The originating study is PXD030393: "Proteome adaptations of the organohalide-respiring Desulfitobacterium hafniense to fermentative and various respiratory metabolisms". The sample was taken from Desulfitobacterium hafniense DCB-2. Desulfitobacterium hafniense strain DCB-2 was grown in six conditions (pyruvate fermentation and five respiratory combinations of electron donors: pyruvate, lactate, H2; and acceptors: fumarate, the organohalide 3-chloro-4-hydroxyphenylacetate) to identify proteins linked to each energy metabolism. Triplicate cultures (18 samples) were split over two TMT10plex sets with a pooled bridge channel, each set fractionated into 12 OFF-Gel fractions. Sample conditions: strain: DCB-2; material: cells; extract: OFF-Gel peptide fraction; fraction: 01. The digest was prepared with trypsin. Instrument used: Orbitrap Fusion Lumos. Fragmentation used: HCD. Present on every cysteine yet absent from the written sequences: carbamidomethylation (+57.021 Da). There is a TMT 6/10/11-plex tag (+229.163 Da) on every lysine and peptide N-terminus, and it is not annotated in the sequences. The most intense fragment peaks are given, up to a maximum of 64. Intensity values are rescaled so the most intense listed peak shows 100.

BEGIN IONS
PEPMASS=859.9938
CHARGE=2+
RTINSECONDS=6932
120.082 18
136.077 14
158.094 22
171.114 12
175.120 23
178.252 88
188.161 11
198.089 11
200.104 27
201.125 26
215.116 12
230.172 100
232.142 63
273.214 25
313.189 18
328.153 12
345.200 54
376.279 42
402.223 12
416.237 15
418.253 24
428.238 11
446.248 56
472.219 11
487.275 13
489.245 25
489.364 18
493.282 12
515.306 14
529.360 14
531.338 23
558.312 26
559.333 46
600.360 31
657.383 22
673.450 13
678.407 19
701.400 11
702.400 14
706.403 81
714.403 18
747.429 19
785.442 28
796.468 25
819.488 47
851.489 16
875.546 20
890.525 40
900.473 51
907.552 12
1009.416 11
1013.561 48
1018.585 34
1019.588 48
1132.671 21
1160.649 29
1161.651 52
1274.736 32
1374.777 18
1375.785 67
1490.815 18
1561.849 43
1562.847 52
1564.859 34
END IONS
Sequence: DTLFLAQLVGAEGR (confidence 99%)
PTMs: only the fixed ones; Formula: C74[13C]4H128N19[15N]O23; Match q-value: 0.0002; Protein: Putative rRNA methylase (Dhaf_3485, B8FQ42); Organism: Desulfitobacterium hafniense; Neutral mass: 1717.973 Da; Residues whose order the peaks leave open: L8-V9, G10-E12
Matched peaks:
F immonium: 120.082
y1-17: 158.094
y1: 175.120
AQ internal: 200.104
y2-17: 215.116
tag ion: 230.172
y2: 232.142
LAQ internal: 313.189
b1: 345.200
a2: 418.253
b2-18: 428.238
b2: 446.248
y5-17: 472.219
y5: 489.245
a3: 531.338
b3: 559.333
a4: 678.407
y7: 701.400
b4: 706.403
b5: 819.488
b6: 890.525
b7: 1018.585
y11: 1160.649
y13: 1374.777